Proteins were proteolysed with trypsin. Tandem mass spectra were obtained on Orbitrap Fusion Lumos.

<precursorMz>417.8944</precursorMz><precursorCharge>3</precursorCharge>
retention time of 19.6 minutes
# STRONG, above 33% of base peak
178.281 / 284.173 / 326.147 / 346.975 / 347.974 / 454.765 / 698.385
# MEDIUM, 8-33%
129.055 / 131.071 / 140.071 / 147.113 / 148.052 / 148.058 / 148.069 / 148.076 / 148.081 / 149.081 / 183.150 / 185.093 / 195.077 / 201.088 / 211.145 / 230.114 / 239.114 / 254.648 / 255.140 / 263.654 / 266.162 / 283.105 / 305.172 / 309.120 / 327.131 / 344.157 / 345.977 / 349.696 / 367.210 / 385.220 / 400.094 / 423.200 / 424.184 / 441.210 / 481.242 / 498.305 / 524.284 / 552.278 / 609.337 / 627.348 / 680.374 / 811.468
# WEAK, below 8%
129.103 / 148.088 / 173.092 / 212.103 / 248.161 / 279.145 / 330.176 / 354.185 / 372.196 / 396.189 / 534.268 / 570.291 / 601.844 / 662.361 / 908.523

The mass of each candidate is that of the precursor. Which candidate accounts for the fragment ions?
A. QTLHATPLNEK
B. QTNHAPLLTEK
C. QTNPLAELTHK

C
Per candidate, the matched b and y ions number 2 for A, 5 for B and 13 for C.

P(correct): 99%
Annotated peaks: y(1)-H2O (129.103), y(1) (147.113), int. AE-CO (173.092), int. PL-CO (183.150), int. AE (201.088), int. PL (211.145), b(2)-H2O (212.103), b(2) (230.114), int. TH (239.114), y(2)-H2O (266.162), y(2) (284.173), y(5)-H2O^2 (305.172), b(3)-H2O (326.147), b(3)-NH3 (327.131), b(3) (344.157), y(6)^2 (349.696), y(3)-H2O (367.210), y(3) (385.220), b(4)-H2O (423.200), b(4)-NH3 (424.184), b(4) (441.210), y(8)^2 (454.765), int. ELTH (481.242), y(4) (498.305), y(5)-H2O (609.337), y(5) (627.348), y(6)-H2O (680.374), y(6) (698.385), y(7) (811.468), y(8) (908.523)